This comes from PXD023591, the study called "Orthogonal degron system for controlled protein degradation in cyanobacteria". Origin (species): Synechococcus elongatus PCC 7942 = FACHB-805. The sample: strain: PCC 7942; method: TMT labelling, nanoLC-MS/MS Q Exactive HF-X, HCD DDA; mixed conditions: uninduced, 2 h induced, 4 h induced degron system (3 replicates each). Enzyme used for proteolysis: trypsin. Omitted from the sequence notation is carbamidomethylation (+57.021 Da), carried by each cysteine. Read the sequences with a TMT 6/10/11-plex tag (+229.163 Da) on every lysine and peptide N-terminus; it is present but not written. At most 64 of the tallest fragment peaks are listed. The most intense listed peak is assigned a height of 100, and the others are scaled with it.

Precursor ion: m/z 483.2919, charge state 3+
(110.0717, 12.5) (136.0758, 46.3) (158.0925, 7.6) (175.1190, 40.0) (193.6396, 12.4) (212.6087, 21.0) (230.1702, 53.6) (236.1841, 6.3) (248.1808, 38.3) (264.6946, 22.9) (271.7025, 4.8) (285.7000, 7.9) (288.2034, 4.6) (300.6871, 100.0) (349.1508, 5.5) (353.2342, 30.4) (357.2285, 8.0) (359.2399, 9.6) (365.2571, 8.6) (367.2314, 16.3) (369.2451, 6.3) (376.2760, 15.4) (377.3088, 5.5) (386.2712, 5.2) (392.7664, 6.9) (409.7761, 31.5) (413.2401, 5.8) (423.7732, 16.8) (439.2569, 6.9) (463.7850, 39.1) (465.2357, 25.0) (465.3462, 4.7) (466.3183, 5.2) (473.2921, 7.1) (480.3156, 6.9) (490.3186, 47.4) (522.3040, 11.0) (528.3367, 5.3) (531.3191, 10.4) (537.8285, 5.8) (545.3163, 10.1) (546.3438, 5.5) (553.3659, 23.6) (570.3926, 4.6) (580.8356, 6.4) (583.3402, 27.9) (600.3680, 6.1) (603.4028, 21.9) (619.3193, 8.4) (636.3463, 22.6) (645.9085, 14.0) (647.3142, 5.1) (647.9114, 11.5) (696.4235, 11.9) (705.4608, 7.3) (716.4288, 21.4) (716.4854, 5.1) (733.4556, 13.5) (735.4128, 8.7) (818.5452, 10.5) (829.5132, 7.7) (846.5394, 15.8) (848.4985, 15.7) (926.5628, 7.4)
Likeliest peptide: RVDLVNYAIR
Reliability: high, 99%
Mods: only the fixed ones | Monoisotopic mass: 1446.8510 Da | Precursor error: +2.0 ppm | Share of listed intensity explained: 46%
Annotation:
b3^2+	300.6871
cleaved tag	230.1702
immonium Y	136.0758
y1	175.1190
b6^2+	463.7850
b3-NH3	583.3402
y5	636.3463
y7	848.4985
b1^2+	193.6396
b4-NH3	696.4235
y4	522.3040
b7^2+	545.3163
y3	359.2399
y6	735.4128
y5-NH3	619.3193
b4^2+	357.2285
y1-NH3	158.0925
b6	926.5628
b8^2+	580.8356
b3	600.3680
int NYA	349.1508
b1	386.2712
y2	288.2034
Probable second peptide in the scan: RLAYLINK [z=3] - y1 376.2760, y2 490.3186, b3 570.3926, y3 603.4028, y4 716.4854, b4 733.4556, b5 846.5394